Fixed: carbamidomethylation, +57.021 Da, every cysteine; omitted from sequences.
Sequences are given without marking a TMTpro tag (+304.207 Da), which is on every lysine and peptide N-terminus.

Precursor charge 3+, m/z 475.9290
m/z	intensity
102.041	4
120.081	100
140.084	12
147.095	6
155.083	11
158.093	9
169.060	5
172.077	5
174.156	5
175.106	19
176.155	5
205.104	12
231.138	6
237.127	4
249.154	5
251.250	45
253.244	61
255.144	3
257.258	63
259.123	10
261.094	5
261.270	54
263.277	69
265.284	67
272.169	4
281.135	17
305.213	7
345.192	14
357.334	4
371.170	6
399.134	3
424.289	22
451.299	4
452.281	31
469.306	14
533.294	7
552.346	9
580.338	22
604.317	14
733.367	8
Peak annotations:
  120.081 imm. F
  452.281 b1
  424.289 a1
  580.338 b2
  604.317 y5
  158.093 y1-NH3
  552.346 a2
  305.213 cleaved tag
  272.169 y2
  255.144 y2-NH3
Suggested sequence: FQIEANFPR
Reliability: 99%
Precursor error: -6.0 ppm
Share of listed intensity explained: 29%
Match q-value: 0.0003
Precursor neutral mass: 1424.765 Da

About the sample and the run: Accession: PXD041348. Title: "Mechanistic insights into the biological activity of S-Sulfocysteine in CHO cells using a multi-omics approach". The specimen is from Cricetulus griseus. Sample conditions: run type: fraction series; strain: CHO-K1 GS; material: cells; extract: tryptic peptides, high pH reversed-phase fraction; fraction: fraction 3. Proteolytic enzyme: trypsin. The mass spectrometer was timsTOF Pro.